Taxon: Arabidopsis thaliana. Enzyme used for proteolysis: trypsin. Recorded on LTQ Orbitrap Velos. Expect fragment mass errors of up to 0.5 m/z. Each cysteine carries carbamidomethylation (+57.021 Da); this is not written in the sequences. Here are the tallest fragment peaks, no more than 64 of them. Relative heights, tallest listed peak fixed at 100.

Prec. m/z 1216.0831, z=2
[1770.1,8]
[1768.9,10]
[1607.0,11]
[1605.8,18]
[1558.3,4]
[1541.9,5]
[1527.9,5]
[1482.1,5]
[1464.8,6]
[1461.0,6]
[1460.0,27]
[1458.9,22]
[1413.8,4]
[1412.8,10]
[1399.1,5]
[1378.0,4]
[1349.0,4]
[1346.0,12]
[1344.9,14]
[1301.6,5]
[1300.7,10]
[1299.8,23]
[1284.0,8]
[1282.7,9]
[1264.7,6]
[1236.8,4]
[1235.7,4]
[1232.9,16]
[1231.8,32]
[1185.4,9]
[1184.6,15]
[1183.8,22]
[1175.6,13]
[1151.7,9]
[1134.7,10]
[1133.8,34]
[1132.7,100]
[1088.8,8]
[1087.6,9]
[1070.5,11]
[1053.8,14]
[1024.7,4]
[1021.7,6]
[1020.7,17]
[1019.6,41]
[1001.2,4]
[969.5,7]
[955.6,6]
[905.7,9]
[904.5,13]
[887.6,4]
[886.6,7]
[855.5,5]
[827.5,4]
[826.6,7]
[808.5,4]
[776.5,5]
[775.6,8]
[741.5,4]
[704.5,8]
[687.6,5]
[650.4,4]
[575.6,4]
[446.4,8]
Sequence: ITGFDEYM[+15.9949]NLVLDEAEEVSIK (99%)
Chemical formula: C107H167N23O39S | Theoretical neutral mass: 2430.1512 Da | Mass error: +0.2 ppm | Precursor neutral mass: 2430.152 Da | Order not shown by the fragments: I1-E6, V18-K21
Ions assigned:
446.4 y4
575.6 y5
704.5 y6
775.6 y7
904.5 y8
1019.6 y9
1132.7 y10
1231.8 y11
1344.9 y12
1458.9 y13
1605.8 y14
1768.9 y15
826.6 b7
1087.6 b9
1299.8 b11
1412.8 b12
1527.9 b13
687.6 y6-NH3
886.6 y8-H2O
808.5 b7-H2O
955.6 b8-H2O
1070.5 b9-NH3
1282.7 b11-NH3
776.5 y7 isotope
827.5 b7 isotope
905.7 y8 isotope
1020.7 y9 isotope
1133.8 y10 isotope
1232.9 y11 isotope
1300.7 b11 isotope
1346.0 y12 isotope
1413.8 b12 isotope
1607.0 y14 isotope